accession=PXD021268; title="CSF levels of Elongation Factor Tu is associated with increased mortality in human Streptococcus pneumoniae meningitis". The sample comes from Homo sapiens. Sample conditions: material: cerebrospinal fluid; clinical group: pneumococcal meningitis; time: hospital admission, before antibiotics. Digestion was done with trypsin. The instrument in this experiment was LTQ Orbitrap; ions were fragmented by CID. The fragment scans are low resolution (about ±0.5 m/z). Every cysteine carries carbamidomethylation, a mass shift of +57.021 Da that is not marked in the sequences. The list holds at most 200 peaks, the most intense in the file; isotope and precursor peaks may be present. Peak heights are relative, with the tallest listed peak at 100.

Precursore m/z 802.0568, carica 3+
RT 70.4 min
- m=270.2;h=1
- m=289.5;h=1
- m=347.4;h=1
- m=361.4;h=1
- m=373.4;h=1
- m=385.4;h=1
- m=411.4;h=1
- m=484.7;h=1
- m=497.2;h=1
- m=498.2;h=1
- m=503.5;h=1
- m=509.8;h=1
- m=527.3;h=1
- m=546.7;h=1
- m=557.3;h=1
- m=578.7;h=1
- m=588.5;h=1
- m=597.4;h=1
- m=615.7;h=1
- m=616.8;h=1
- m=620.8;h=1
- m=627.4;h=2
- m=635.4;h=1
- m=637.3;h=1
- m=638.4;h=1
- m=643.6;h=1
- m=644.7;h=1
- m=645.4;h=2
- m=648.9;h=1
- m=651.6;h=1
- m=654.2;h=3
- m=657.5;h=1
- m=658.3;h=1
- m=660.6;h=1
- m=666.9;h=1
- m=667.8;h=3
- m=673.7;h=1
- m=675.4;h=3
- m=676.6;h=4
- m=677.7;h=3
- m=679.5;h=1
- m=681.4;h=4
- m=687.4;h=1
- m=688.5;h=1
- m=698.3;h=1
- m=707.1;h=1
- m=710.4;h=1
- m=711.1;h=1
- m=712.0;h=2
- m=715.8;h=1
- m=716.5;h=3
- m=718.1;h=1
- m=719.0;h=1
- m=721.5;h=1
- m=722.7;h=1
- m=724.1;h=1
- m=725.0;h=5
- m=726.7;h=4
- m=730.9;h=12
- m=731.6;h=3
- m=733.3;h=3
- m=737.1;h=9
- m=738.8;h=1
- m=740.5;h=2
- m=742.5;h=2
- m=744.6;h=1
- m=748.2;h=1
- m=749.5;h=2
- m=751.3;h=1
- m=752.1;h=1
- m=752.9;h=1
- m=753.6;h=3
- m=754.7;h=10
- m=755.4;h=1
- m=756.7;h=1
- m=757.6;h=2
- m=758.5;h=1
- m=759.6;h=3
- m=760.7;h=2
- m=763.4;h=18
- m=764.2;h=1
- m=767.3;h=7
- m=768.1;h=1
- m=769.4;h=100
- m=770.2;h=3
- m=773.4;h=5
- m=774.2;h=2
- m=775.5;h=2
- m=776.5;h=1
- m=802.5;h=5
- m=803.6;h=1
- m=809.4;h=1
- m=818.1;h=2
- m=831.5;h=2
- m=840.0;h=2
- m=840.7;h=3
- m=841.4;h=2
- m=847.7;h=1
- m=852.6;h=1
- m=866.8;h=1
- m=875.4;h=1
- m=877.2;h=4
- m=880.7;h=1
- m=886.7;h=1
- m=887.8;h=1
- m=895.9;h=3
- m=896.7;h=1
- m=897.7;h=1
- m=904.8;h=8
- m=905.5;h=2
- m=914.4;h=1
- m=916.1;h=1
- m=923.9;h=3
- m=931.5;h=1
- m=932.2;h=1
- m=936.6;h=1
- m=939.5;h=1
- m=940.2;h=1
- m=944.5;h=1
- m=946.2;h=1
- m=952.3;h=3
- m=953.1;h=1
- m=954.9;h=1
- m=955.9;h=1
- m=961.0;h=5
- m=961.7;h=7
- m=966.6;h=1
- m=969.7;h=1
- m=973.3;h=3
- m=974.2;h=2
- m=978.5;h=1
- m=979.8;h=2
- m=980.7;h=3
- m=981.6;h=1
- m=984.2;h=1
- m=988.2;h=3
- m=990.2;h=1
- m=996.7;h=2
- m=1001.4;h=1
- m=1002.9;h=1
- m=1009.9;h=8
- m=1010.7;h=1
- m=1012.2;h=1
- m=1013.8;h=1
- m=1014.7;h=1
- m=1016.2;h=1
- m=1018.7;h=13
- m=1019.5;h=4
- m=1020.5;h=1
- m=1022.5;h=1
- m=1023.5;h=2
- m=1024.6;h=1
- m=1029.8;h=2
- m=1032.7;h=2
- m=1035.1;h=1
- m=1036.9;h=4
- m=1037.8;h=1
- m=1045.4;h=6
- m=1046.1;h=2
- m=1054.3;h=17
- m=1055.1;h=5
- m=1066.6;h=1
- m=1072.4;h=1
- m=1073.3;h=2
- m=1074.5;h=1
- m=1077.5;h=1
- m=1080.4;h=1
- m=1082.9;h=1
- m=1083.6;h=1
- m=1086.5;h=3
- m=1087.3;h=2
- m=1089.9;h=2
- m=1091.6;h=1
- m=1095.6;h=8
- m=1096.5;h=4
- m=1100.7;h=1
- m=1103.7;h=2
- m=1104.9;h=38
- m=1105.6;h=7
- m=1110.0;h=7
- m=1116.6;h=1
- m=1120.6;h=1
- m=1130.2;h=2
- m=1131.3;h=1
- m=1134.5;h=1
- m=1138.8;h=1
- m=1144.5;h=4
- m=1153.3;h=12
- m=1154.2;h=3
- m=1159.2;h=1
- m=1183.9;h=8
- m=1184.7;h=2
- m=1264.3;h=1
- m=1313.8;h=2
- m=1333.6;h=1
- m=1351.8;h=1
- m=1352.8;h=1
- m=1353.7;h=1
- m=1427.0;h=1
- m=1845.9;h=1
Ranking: unknown
Neutral mass: 2403.149 Da